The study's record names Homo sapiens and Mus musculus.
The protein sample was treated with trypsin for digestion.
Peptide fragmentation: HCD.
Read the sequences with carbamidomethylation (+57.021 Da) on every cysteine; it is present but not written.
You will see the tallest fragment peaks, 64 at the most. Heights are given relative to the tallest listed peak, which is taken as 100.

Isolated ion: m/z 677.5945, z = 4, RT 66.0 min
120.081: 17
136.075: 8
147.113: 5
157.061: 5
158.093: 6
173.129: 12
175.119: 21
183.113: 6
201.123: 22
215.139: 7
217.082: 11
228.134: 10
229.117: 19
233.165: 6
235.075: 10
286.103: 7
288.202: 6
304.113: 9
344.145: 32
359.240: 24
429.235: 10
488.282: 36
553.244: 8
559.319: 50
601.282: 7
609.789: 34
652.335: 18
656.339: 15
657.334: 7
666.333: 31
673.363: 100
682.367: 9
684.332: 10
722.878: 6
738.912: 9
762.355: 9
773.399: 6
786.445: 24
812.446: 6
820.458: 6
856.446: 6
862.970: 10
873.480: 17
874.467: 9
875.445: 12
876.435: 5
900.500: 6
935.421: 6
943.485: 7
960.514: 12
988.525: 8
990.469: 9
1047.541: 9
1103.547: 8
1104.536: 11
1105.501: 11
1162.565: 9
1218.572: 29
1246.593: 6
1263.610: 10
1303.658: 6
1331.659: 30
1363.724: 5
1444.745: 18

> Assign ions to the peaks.
mz,ion
175.12,y1+ +R
288.20,y2+ +I
359.24,y3+ +A
488.28,y4+ +E
559.32,y5+ +A
673.36,y6+ +N
786.45,y7+ +L
873.48,y8+ +S
960.51,y9+ +S
1047.54,y10+ +S
1162.57,y11+ +D
1263.61,y12+ +T
229.12,b2+ +ID
344.15,b3+ +D
1104.54,b9+
1218.57,b10+ +N
609.79,b10++
1331.66,b11+ +I
666.33,b11++
1444.75,b12+ +I
722.88,b12++
773.40,b13++ +T
158.09,y1-NH3+
656.34,y6-NH3+
856.45,y8-NH3+
943.49,y9-NH3+
1246.59,y12-NH3+
601.28,b10-NH3++
201.12,a2+
1303.66,a11+
215.14,IT internal
217.08,TD internal
228.13,NI internal
286.10,TDS-H2O internal
304.11,TDS internal
120.08,Imm-F

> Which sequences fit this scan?
- IDDIFERSQNIITDSSSLNAEAIR: secure, 99%